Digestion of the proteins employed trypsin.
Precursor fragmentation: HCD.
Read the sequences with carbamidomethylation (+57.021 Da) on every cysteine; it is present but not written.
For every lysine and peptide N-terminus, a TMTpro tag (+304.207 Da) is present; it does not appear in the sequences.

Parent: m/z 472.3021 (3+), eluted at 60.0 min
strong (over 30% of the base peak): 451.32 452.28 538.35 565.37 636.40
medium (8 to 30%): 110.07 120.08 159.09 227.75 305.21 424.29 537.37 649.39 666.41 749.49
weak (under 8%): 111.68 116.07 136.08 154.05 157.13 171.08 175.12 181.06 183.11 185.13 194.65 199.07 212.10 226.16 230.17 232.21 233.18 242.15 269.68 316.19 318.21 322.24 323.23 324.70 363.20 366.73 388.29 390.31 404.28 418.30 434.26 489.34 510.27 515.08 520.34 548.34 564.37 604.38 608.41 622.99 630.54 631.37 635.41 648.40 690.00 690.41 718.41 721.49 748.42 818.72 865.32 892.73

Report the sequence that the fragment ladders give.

The precursor, m/z 472.3021 with charge state 3+, has neutral mass 1413.884 Da.

Stepping through the y ions from the C-terminus, beginning from water plus a proton (19.018):
y1 451.32: +432.30 = K(+304.21)
y2 538.35: +87.03 = S
y3 666.41: +128.06 = Q
Whole peptide (MH+) minus the last y ion: 748.48 = a gap, left open

b ions, from the N-terminus, starting at a proton (1.007):
b1 452.28: +451.27 = F with the terminal +304.21
b2 565.37: +113.09 = L/I
b3 636.40: +71.03 = A
b4 749.49: +113.09 = L/I
(MH+ - H2O) less the final b ion: 647.39 = a gap, left open

Peptide: FLALQSK | calculated mass: 1413.884 Da. The steps do not tell L from I, so the letters chosen there are not shown by the ladders.

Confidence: fairly high
Assigned peaks:
Imm-F	120.08
int LA-CO	157.13
int LA	185.13
y1^2+	226.16
int LQ	242.15
y2^2+	269.68
tag ion	305.21
y3-H2O^2+	324.70
a1	424.29
y1	451.32
b1	452.28
y2-H2O	520.34
a2	537.37
y2	538.35
b2	565.37
a3	608.41
b3	636.40
y3-H2O	648.40
y3-NH3	649.39
y3	666.41
a4	721.49
b4	749.49